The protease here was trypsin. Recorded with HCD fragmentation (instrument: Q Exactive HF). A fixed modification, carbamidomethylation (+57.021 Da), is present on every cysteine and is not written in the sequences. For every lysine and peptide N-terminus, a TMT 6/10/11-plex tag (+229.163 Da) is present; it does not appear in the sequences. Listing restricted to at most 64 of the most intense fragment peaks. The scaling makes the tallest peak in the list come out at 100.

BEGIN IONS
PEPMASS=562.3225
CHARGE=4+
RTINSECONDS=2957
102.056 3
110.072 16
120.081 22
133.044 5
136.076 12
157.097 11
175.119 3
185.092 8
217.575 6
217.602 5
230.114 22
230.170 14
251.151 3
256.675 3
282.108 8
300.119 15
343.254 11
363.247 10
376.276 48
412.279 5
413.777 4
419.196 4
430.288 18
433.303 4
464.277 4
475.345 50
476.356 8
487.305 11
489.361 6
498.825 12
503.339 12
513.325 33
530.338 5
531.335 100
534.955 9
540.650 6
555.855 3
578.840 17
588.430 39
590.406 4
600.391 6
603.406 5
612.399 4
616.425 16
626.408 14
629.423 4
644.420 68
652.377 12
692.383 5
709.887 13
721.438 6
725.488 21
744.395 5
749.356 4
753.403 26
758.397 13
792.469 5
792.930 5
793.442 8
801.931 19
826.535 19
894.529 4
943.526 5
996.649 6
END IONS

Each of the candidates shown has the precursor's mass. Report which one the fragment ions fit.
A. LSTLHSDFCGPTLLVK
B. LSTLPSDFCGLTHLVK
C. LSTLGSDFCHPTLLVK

B, i.e. LSTLPSDFCGLTHLVK.

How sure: very strong
Explained peaks:
b(3): 531.335
b(4): 644.420
y(2): 475.345
y(1): 376.276
y(3): 588.430
b(3)-H2O: 513.325
y(11)++: 753.403
imm(F): 120.081
y(4): 725.488
y(12)++: 801.931
y(5): 826.535
b(2): 430.288
y(8)++: 578.840
a(4): 616.425
imm(H): 110.072
PSD internal: 300.119
tag ion: 230.170
b(4)-H2O: 626.408
y(10)++: 709.887
y(9)++: 652.377
a(3): 503.339
y(7)++: 498.825
b(1): 343.254
PS-CO internal: 157.097
y(4)++: 363.247
y(12)+++: 534.955
PSD-H2O internal: 282.108
PS internal: 185.092
y(7): 996.649
b(7): 943.526
y(11)-H2O++: 744.395
y(12)-H2O++: 792.930
b(2)-H2O: 412.279
imm(C(cam)): 133.044
y(5)++: 413.777
HL internal: 251.151